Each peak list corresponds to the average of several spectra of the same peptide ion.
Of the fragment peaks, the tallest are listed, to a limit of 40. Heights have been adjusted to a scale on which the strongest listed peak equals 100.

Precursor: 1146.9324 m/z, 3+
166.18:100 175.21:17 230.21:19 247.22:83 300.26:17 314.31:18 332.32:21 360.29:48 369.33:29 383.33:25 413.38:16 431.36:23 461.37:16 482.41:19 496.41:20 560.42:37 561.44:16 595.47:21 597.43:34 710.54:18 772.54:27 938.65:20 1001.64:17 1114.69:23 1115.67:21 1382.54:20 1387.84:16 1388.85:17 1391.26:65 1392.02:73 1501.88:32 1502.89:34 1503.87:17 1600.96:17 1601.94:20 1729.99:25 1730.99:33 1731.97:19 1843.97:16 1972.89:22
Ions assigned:
mz,ion
247.22,b(2)
360.29,b(3)
560.42,b(5)
1502.89,y(13) isotope
1730.99,y(15) isotope
1501.88,y(13)
772.54,y(6)
383.33,y(3)
1729.99,y(15)
1114.69,y(9)
431.36,b(4)
332.32,a(3)
1601.94,y(14) isotope
938.65,b(9)-H2O
496.41,y(4)
230.21,b(2)-NH3
1001.64,y(8)
1600.96,y(14)
175.21,y(1)
1388.85,y(12) isotope
561.44,b(5) isotope
1387.84,y(12)
413.38,b(4)-H2O
What it could be:
- VM(+15.99)IAEVPTVAIDLVEIEVNSSVLNDEFIAHR (0.90)
Calculated monoisotopic mass: 3437.7752 Da | Share of listed intensity explained: 54%

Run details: Sample origin: Zea mays. Method used for fragmentation: HCD. Fragment masses are of low resolution, good to about 0.5 m/z.